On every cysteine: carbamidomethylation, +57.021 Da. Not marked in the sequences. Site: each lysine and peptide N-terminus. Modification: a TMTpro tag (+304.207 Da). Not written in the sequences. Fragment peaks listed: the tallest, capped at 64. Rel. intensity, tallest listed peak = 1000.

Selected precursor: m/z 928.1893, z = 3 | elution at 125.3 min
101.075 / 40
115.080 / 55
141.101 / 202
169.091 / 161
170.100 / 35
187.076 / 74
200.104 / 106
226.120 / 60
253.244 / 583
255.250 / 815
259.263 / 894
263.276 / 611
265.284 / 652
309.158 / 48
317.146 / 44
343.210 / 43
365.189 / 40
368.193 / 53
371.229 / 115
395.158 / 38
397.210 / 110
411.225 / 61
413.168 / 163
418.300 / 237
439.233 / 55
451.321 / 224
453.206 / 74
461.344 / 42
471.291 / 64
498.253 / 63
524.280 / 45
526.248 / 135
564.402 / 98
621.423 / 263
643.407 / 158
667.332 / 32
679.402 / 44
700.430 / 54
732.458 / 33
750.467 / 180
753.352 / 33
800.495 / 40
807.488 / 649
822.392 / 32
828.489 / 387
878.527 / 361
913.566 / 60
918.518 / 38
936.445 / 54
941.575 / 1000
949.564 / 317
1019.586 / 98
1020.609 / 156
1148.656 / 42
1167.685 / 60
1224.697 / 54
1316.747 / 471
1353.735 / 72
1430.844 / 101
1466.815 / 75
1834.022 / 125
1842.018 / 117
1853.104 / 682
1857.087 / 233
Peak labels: 451.321 = y1 | 564.402 = y2 | 750.467 = y4 | 807.488 = y5 | 878.527 = y6 | 949.564 = y7 | 1020.609 = y8 | 1148.656 = y9 | 1316.747 = y11 | 1842.018 = y16 | 418.300 = b1 | 643.407 = b3 | 700.430 = b4 | 828.489 = b5 | 941.575 = b6 | 1167.685 = b8 | 1224.697 = b9 | 1353.735 = b10 | 1466.815 = b11 | 1834.022 = b15 | 732.458 = y4-H2O | 800.495 = a5 | 200.104 = internal AQ | 226.120 = internal PQ | 368.193 = internal PAQA | 397.210 = internal LPEG | 411.225 = internal ELPA | 413.168 = internal PEGE | 439.233 = internal PAQAA | 524.280 = internal PQGQL | 526.248 = internal PEGEL
Candidate peptides: {"LPQGQLPEGELPAQAAAGADLK": "99%"}
Modified residues: only the fixed ones; Error: -2.2 ppm; Share of listed intensity explained: 47%; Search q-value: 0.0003; Protein: Protein AHNAK2 isoform X2 (Ahnak2, A0A9J7FZR3); Organism: Cricetulus griseus; Observed mass: 2781.546 Da

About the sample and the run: Sample origin: Cricetulus griseus. The proteins underwent trypsin digestion. Mass spectrometer: timsTOF Pro.